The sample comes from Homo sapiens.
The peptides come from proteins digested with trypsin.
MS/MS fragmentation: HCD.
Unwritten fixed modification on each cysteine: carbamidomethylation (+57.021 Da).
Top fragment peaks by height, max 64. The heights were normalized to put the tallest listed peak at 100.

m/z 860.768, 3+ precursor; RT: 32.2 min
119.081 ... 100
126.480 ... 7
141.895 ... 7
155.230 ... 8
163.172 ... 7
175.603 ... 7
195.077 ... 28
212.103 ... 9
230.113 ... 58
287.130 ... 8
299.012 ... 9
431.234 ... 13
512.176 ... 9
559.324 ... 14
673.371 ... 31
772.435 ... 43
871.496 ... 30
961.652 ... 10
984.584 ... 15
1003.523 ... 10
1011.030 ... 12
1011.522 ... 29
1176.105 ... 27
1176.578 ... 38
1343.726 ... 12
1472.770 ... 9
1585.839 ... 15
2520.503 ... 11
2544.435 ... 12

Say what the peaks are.
y3 +QQR at 431.234, y4 +K at 559.324, y5 +N at 673.371, y6 +V at 772.435, y7 +V at 871.496, y8 +L at 984.584, y11 +TEE at 1343.726, y12 +Q(deam) at 1472.770, y13 +L at 1585.839, y17 2+ at 1011.522, y21 2+ at 1176.105, b2 +TQ at 230.113, b3 +G at 287.130, b2-H2O at 212.103

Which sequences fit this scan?
TQGGSQSSYVLQ(deam)TEELVVNKQQR
ID confidence: 98%

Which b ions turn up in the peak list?
b2 and b3.